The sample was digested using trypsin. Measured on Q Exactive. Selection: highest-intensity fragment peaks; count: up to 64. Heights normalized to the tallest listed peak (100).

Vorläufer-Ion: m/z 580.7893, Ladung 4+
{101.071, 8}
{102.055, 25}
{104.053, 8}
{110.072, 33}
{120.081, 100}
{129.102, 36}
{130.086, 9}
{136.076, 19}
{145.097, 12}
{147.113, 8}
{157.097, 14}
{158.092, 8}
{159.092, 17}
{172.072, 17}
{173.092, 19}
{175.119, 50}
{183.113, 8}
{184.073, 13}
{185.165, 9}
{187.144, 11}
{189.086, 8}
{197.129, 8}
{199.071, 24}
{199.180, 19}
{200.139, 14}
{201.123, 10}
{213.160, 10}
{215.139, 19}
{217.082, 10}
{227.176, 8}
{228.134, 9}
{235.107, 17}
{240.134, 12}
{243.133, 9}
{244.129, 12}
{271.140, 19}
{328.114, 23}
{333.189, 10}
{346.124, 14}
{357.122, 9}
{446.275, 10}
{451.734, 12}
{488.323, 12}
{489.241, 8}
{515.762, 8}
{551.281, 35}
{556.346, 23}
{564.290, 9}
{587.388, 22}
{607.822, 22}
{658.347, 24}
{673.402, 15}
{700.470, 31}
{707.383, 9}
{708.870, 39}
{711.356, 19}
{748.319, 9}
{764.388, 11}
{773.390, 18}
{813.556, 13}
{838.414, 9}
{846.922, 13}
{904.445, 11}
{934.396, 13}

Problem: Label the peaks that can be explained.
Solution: Imm-Q 101.071, Imm-E 102.055, Imm-H 110.072, Imm-F 120.081, a2 129.102, b2 157.097, y1-NH3 158.092, internal GN 172.072, y1 175.119, internal TI-CO 187.144, internal DT-CO 189.086, internal TI-H2O 197.129, internal DT-H2O 199.071, internal NL-CO 200.139, internal TI 215.139, internal DT 217.082, internal NL 228.134, internal LE 243.133, b3 271.140, y7^2 451.734, y8^2 515.762, y9^2 551.281, y10^2 607.822, y11^2 658.347, y12^2 708.870, y13-H2O^2 764.388, y13^2 773.390, y14-NH3^2 838.414, y14^2 846.922, y15^2 904.445

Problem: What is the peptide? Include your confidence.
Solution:
1. VGNLEDFETTIAQHADTFRR: 99%

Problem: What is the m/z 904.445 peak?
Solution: m/z 904.445 is identified as y15^2, representing the last 15 residues (DFETTIAQHADTFRR), charge 2+.

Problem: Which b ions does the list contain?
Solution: b2 and b3.

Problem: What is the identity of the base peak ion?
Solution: The ion observed at m/z 120.081 is Imm-F. It represents the immonium ion of phenylalanine.